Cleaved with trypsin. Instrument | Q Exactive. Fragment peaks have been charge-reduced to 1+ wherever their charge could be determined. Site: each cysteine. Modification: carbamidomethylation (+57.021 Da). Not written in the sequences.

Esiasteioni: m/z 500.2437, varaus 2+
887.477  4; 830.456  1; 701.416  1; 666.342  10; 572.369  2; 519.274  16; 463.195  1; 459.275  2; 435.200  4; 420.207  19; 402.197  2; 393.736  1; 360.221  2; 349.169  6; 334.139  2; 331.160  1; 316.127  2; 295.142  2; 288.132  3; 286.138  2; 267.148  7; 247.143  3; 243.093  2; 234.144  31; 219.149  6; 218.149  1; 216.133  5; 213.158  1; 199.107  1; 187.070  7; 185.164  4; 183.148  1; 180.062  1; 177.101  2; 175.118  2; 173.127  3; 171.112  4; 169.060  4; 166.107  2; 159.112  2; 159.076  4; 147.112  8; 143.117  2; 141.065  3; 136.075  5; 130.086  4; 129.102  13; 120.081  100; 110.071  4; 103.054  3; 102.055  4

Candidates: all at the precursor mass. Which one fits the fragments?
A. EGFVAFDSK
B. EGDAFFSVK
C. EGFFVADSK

C - EGFFVADSK. The b and y ion matches total 6 for A, 2 for B and 8 for C.

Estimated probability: 0.99
Explained peaks:
| m/z | ion |
|---|---|
| 147.112 | y1 |
| 234.144 | y2 |
| 349.169 | y3 |
| 420.207 | y4 |
| 519.274 | y5 |
| 666.342 | y6 |
| 187.070 | b2 |
| 334.139 | b3 |
| 129.102 | y1-18 |
| 130.086 | y1-17 |
| 216.133 | y2-18 |
| 331.160 | y3-18 |
| 402.197 | y4-18 |
| 169.060 | b2-18 |
| 316.127 | b3-18 |
| 463.195 | b4-18 |
| 102.055 | a1 |
| 159.076 | a2 |
| 143.117 | VA-28 internal |
| 171.112 | VA internal |
| 219.149 | FV-28 internal |
| 247.143 | FV internal |
| 267.148 | FF-28 internal |
| 286.138 | VAD internal |
| 295.142 | FF internal |
| 120.081 | imm F |